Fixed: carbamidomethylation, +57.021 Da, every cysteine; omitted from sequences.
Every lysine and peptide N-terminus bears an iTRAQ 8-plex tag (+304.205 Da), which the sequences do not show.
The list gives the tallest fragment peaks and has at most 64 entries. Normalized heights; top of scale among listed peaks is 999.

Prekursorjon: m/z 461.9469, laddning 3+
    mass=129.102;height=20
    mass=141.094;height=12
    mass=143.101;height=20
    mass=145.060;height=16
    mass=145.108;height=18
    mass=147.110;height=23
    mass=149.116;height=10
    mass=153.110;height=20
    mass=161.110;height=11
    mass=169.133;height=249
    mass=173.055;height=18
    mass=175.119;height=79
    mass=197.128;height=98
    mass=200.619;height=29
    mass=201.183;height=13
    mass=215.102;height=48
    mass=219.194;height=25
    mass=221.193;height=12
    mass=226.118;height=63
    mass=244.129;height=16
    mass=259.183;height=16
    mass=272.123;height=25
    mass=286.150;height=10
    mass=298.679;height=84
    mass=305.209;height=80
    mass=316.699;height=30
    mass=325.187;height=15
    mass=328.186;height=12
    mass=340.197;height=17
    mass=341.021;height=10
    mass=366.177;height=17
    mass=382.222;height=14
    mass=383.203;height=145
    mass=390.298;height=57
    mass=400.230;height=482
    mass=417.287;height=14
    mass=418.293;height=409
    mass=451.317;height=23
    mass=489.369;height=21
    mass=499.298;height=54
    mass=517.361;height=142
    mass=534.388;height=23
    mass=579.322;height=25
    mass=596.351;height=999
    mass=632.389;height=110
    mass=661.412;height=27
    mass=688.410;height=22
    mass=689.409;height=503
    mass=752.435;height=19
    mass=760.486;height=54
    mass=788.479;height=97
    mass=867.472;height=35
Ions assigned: 596.351 y5, 689.409 b4, 400.230 y3, 418.293 b1, 169.133 VP-CO internal, 383.203 y3-NH3, 517.361 b2, 632.389 b3, 197.128 VP internal, 788.479 b5, 298.679 y5^2, 175.119 y1, 226.118 PQ internal, 390.298 a1, 760.486 a5, 499.298 y4, 215.102 VN[+0.9840] internal, 867.472 y8, 200.619 y3^2, 272.123 VN[+0.9840]G internal, 579.322 y5-NH3, 489.369 a2, 752.435 y7, 173.055 N[+0.9840]G internal, 145.060 N[+0.9840]G-CO internal, 325.187 VPQ internal, 382.222 y3-H2O, 286.150 y2-NH3
Putative IDs:
1. LVN[+0.9840]GVPVPQR (99%)
PTMs: deamidation on N3
Formula: C55[13C]7H106N17[15N]O17
Theoretical neutral mass: 1382.8189 Da
Share of listed intensity explained: 89%
Bonds covered: 8 of 9
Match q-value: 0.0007
Source protein: S-adenosylmethionine synthase (PHATRDRAFT_bd913, B7S466)
Protein positions: 177-186
Taxon: Phaeodactylum tricornutum

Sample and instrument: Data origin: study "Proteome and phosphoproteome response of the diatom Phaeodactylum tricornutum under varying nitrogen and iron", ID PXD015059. The sample originates from Phaeodactylum tricornutum. The sample: material: cells. The digest was prepared with trypsin. Instrument: LTQ Orbitrap Velos.